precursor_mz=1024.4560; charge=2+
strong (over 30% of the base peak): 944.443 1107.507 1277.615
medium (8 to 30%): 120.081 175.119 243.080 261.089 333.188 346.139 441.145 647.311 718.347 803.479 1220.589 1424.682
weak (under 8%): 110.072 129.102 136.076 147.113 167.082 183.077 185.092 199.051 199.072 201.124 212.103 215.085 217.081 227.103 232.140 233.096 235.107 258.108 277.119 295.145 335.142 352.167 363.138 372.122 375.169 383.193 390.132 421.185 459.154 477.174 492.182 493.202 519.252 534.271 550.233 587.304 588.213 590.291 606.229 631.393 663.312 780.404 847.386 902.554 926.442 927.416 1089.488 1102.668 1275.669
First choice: EMESFFGLYPEAGAGETGR (confidence 99%)
Modified residues: none; Theoretical neutral mass: 2046.8993 Da; Mass error: -0.9 ppm; Intensity explained: 76%; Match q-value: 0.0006; Neutral mass: 2046.897 Da; Residues the ladder does not order: E1-M2, S4-F5, G15-E16
What each peak is: 175.119 y1; 232.140 y2; 333.188 y3; 519.252 y5; 590.291 y6; 647.311 y7; 718.347 y8; 847.386 y9; 944.443 y10; 1107.507 y11; 1220.589 y12; 1277.615 y13; 1424.682 y14; 261.089 b2; 390.132 b3; 926.442 y10-H2O; 927.416 y10-NH3; 1089.488 y11-H2O; 243.080 b2-H2O; 372.122 b3-H2O; 459.154 b4-H2O; 606.229 b5-H2O; 233.096 a2; 199.072 internal ES-H2O; 217.081 internal ES; 227.103 internal PE; 235.107 internal SF; 258.108 internal EAG; 295.145 internal FF; 352.167 internal FFG; 120.081 F immonium; 136.076 Y immonium

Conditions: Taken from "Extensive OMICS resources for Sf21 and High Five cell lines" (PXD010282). The study's record names Spodoptera frugiperda and Trichoplusia ni. The protease used was trypsin. The peak lists were processed by MaxQuant, which moves fragments of known charge to their 1+ m/z.